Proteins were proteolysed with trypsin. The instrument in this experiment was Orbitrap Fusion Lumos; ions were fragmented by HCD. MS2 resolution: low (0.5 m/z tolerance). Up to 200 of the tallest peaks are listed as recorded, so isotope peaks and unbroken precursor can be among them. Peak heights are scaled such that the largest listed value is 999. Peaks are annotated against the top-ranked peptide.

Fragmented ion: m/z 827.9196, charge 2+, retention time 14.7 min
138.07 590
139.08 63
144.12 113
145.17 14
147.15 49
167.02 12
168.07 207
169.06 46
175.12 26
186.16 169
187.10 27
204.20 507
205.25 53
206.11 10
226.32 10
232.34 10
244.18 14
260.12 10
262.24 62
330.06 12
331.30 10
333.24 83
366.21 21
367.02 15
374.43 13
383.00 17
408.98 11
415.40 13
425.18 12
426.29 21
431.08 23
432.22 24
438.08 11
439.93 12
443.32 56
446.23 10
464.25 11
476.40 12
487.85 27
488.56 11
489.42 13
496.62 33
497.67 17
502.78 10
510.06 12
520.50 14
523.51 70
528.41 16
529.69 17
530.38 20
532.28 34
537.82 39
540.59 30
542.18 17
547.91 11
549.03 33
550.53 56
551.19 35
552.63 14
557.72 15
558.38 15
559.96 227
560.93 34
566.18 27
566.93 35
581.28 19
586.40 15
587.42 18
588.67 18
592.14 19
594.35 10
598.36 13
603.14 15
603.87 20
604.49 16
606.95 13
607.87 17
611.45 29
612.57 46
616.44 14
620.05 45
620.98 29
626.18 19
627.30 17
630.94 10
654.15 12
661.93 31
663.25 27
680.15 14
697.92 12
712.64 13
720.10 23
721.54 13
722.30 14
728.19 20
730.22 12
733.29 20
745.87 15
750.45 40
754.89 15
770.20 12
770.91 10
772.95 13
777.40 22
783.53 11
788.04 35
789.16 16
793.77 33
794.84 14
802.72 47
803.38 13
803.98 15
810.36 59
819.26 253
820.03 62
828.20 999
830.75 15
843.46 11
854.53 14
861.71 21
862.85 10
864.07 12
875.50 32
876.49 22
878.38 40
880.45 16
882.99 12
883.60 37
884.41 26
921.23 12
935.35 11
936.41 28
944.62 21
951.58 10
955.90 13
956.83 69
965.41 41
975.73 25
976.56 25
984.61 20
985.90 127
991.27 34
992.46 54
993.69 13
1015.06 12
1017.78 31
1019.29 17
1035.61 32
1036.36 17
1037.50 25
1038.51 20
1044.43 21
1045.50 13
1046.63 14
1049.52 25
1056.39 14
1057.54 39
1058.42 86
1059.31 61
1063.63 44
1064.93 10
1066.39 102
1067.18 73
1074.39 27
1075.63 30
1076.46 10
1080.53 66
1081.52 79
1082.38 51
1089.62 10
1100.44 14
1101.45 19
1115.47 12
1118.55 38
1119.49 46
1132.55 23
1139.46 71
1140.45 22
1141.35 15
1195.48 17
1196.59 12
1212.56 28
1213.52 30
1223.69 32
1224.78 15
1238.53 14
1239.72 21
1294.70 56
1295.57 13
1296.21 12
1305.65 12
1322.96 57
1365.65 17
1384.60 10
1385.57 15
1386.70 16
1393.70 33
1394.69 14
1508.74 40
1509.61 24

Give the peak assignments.
147.15 → y1+
262.24 → y2+
333.24 → y3+
426.29 → b4-NH3+
432.22 → y4+
443.32 → b4+
663.25 → y6+
750.45 → b7+
777.40 → y7+
819.26 → p-H2O++
992.46 → b9+
1046.63 → b10-NH3+
1063.63 → b10+
1223.69 → b11+
1224.78 → b11+ isotope
1294.70 → a12+
1322.96 → b12+
1393.70 → b13+
1394.69 → b13+ isotope

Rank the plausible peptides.
QASRPPIQNAC[+57.0215]VADK
Assignment confidence: near certain, 99%

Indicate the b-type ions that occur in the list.
b4, b7, b9, b10, b11, b12 and b13.

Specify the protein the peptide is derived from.
Ribosomal RNA processing protein 36 homolog (RRP36, Q96EU6, Homo sapiens), residues 77 to 91.

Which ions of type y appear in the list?
y1, y2, y3, y4, y6 and y7.